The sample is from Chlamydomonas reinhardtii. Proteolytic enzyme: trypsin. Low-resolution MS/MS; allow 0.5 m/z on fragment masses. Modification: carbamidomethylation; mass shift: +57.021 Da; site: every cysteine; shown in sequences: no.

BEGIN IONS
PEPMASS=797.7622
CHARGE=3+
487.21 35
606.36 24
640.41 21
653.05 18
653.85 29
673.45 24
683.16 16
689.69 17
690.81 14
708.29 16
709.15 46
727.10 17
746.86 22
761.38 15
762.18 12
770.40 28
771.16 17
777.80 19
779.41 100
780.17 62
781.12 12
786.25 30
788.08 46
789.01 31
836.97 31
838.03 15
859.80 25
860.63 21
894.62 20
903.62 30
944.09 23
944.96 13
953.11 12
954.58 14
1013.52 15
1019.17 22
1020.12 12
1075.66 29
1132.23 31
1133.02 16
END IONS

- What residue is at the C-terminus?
  K, that is, lysine.

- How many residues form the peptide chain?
  21 residues in total.

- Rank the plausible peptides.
  KLIEALCAEHNVNLISVPENK, probability 99%

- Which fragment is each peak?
  487.21 y4 | 1132.23 y20²⁺ | 786.25 y7 | 903.62 b16²⁺ | 1075.66 y19²⁺ | 859.80 b15²⁺ | 673.45 y6 or y12-H2O²⁺ | 944.09 b17-H2O²⁺ | 746.86 b13²⁺ or y13²⁺ | 1019.17 y18²⁺ | 640.41 b11²⁺ or a6 | 894.62 b16-H2O²⁺ | 689.69 b12²⁺ | 1013.52 y9 | 954.58 y17²⁺ | 953.11 b17²⁺